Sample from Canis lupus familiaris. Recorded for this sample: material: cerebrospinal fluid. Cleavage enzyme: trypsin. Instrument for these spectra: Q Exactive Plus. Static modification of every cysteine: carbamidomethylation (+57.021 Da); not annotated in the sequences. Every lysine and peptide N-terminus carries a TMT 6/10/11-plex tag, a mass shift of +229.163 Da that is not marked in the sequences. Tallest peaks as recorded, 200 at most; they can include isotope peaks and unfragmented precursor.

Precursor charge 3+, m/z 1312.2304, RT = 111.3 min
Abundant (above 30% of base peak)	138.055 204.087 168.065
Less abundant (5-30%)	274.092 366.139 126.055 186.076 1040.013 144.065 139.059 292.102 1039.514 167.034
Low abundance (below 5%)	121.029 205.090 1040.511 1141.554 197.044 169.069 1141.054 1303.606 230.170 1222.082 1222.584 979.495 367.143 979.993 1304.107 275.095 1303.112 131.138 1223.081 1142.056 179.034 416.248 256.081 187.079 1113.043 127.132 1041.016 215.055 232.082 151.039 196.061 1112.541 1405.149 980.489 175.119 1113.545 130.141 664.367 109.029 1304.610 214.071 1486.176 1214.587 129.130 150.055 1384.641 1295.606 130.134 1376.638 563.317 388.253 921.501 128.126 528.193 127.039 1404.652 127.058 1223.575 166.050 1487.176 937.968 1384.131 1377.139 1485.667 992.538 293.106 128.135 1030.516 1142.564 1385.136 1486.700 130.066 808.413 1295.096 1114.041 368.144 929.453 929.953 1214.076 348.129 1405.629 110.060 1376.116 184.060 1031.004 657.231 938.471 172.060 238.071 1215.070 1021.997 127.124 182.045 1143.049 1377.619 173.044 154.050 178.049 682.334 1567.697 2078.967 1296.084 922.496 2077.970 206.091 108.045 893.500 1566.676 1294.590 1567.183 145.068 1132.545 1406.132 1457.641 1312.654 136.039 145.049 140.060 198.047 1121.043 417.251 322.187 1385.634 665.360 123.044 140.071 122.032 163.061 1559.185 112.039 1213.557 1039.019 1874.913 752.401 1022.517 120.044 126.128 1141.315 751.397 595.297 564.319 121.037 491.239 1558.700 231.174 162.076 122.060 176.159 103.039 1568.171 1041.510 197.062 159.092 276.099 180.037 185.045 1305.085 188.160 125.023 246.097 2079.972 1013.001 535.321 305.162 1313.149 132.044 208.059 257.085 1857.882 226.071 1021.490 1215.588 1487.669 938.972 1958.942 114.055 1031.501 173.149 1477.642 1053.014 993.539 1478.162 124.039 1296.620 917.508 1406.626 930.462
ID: WFTSGLASN(HexNAc4Hex5Fuc1NeuAc1)SSWFR [good]
Monoisotopic mass: 3933.6664 Da
Cleavages seen: 3 of 13
Order taken from the database: F2-T3, S4-F13
Fragment matches:
| m/z | ion |
|---|---|
| 126.13 | reporter |
| 127.12 | reporter |
| 127.13 | reporter |
| 128.13 | reporter |
| 128.14 | reporter |
| 129.13 | reporter |
| 130.13 | reporter |
| 130.14 | reporter |
| 131.14 | reporter |
| 138.06 | oxonium HexNAc fragment |
| 139.06 | oxonium HexNAc fragment isotope |
| 144.07 | oxonium HexNAc fragment |
| 145.07 | oxonium HexNAc fragment isotope |
| 168.07 | oxonium HexNAc-2H2O |
| 169.07 | oxonium HexNAc-2H2O isotope |
| 175.12 | y(1) |
| 186.08 | oxonium HexNAc-H2O |
| 187.08 | oxonium HexNAc-H2O isotope |
| 204.09 | oxonium HexNAc |
| 205.09 | oxonium HexNAc isotope |
| 206.09 | oxonium HexNAc 2nd isotope |
| 230.17 | cleaved tag |
| 231.17 | cleaved tag isotope |
| 274.09 | oxonium NeuAc-H2O |
| 275.10 | oxonium NeuAc-H2O isotope |
| 276.10 | oxonium NeuAc-H2O 2nd isotope |
| 292.10 | oxonium NeuAc |
| 293.11 | oxonium NeuAc isotope |
| 366.14 | oxonium HexHexNAc |
| 367.14 | oxonium HexHexNAc isotope |
| 368.14 | oxonium HexHexNAc 2nd isotope |
| 416.25 | b(1) |
| 417.25 | b(1) isotope |
| 664.37 | b(3) |
| 1039.51 | Y1++ |
| 1040.01 | Y1++ isotope |
| 1040.51 | Y1++ 2nd isotope |
| 1041.02 | Y1++ 3rd isotope |
| 1112.54 | Y1+Fuc++ |
| 1113.04 | Y1+Fuc++ isotope |
| 1113.55 | Y1+Fuc++ 2nd isotope |
| 1114.04 | Y1+Fuc++ 3rd isotope |
| 1141.05 | Y2++ |
| 1141.55 | Y2++ isotope |
| 1142.06 | Y2++ 2nd isotope |
| 1142.56 | Y2++ 3rd isotope |
| 1222.08 | Y3++ |
| 1222.58 | Y3++ isotope |
| 1223.08 | Y3++ 2nd isotope |
| 1223.58 | Y3++ 3rd isotope |
| 1303.11 | Y4++ |
| 1303.61 | Y4++ isotope |
| 1304.11 | Y4++ 2nd isotope |
| 1304.61 | Y4++ 3rd isotope |